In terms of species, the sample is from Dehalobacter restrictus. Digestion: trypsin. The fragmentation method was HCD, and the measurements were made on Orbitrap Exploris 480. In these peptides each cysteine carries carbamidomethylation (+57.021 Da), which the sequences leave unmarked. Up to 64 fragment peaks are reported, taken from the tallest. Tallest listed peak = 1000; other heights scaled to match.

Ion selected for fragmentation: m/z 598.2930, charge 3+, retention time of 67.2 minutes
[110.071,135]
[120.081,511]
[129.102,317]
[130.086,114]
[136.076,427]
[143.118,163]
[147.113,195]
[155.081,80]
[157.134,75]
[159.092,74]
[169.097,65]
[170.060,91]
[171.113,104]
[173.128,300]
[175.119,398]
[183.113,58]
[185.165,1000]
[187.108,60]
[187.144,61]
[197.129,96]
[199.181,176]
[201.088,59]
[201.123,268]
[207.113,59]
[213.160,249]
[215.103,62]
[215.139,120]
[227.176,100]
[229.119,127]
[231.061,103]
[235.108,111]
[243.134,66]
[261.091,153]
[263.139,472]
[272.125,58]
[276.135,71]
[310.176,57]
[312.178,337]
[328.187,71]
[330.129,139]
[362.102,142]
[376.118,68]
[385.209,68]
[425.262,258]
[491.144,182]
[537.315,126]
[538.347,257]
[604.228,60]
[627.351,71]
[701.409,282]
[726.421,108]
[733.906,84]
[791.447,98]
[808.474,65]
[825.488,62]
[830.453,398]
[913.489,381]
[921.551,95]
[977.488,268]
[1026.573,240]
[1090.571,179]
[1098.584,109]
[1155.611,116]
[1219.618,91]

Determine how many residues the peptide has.
14 residues.

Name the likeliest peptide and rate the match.
IVDDMELM(+15.99)EYLIHR (0.99)

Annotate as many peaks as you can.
{"a2+": 185.165, "immonium Y": 136.076, "y1+": 175.119, "y6+": 830.453, "y7-CH4SO+": 913.489, "y2+": 312.178, "y5+": 701.409, "y7+": 977.488, "y3+": 425.262, "y4+": 538.347, "b2+": 213.160, "y8-CH4SO+": 1026.573, "internal DDME": 491.144, "y8+": 1090.571, "internal LI-CO": 199.181, "internal ME": 261.091, "internal DDM": 362.102, "internal VDD": 330.129, "immonium H": 110.071, "internal EL-CO": 215.139, "y9-CH4SO+": 1155.611, "internal DD": 231.061, "internal LI": 227.176, "y9+": 1219.618, "b3+": 328.187, "internal DME": 376.118, "internal EL": 243.134, "internal VD": 215.103, "internal VD-CO": 187.108, "b3-H2O+": 310.176}

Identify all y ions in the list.
y1, y2, y3, y4, y5, y6, y7, y8 and y9.

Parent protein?
PceT protein (pceT, Q6EXA6), residues 216 to 229; number of other genes with the same peptide: 1.